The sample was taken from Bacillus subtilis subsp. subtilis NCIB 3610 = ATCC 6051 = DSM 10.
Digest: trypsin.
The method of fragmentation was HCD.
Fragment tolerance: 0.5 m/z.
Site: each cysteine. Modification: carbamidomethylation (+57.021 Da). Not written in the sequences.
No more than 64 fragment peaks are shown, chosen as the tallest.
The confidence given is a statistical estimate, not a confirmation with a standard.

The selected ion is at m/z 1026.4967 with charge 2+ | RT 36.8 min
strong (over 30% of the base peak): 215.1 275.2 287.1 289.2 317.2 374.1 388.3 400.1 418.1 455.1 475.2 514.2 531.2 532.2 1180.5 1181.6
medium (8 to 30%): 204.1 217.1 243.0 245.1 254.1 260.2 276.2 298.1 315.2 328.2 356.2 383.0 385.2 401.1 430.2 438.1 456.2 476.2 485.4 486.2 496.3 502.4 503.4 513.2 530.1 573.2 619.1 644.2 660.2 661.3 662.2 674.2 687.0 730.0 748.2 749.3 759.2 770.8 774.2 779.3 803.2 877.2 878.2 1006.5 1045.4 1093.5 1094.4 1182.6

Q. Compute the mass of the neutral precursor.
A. A neutral mass of 2050.979 Da follows from (m/z − 1.00728) × 2.

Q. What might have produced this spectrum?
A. LTGQMIEVSSEESGESIAGK
How sure: 99%
Other contenders: none in contention

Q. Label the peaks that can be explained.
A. y(2) (204.1) | b(2) (215.1) | b(3)-H2O (254.1) | y(3) (275.2) | b(4)-NH3 (383.0) | y(4) (388.3) | b(4) (400.1) | b(4) isotope (401.1) | y(5) (475.2) | y(5) isotope (476.2) | b(5)-H2O (513.2) | b(5)-NH3 (514.2) | b(5) (531.2) | b(6) or y(7)-NH3 (644.2) | y(7) (661.3) | y(8) (748.2) | y(10) (1006.5) | y(11) (1093.5) | y(12) (1180.5)

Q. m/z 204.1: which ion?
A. The ion observed at m/z 204.1 is y(2). It represents the last 2 residues (GK), charge 1+.

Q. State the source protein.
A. Polyketide synthase PksN (pksN, O31782), residues 2118 to 2137.

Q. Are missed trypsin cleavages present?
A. No missed sites.